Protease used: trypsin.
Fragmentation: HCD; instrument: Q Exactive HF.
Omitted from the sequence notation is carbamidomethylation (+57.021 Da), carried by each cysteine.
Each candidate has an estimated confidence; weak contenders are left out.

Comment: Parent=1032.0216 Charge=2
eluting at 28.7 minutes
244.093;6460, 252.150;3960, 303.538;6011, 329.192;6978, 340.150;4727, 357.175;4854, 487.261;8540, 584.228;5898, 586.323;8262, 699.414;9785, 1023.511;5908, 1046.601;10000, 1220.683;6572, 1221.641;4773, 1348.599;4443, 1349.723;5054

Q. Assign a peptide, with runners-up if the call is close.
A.
1. QDIEDLESSPHIIVGTPGR (99%)

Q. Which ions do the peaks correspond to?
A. b2 = 244.09; y3 = 329.19; b3-NH3 = 340.15; b3 = 357.18; y5 = 487.26; b5-NH3 = 584.23; y6 = 586.32; y7 = 699.41; p-NH3^2 = 1023.51; y10 = 1046.60; y12 = 1220.68; y13 = 1349.72